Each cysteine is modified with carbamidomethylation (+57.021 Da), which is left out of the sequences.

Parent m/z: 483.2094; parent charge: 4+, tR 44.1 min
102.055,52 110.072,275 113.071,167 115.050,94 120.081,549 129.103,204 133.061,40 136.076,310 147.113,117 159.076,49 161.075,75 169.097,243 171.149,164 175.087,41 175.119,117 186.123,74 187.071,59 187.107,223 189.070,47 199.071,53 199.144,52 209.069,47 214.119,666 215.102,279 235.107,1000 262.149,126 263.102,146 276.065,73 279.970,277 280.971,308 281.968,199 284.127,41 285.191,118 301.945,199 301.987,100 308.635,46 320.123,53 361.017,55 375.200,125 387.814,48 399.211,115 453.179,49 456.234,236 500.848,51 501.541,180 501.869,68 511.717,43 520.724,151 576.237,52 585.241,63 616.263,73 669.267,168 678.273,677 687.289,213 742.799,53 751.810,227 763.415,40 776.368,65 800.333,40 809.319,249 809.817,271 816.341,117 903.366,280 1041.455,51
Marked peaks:
ion	m/z
y1 +R	175.119
y2 +S	262.149
y3 +H	399.211
y4 +G	456.234
y5 +C	616.263
y5^2	308.635
y7 +EA	816.341
y8 +S	903.366
y9^2 +H	520.724
y10^2 +E	585.241
y12^2 +GE	678.273
y13^2 +F	751.810
y13^3	501.541
y14^2 +D	809.319
b2 +GG	115.050
b3 +V	214.119
y9-18^2	511.717
y10-18^2	576.237
y12-18^2	669.267
y13-18^2	742.799
a3	186.123
internal GE-28	159.076
internal VV-28	171.149
internal GE	187.071
internal VD-28	187.107
internal VV	199.144
internal VD	215.102
internal DF-28	235.107
internal DF	263.102
internal DFG	320.123
imm. E	102.055
imm. H	110.072
imm. F	120.081
y14^2 13C	809.817
Shortlist:
* GGVVDFGEEHSEACGHSR (0.99)
Precursor mass error: +0.7 ppm; Bonds covered: 14 of 17; Order not shown by the fragments: G7-E8, E12-A13

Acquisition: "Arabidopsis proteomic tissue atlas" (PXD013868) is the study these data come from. This one is from Arabidopsis thaliana. The sample: strain: Columbia-0; genotype: wild type. The digesting enzyme was trypsin. Which instrument and fragmentation? Q Exactive HF and HCD.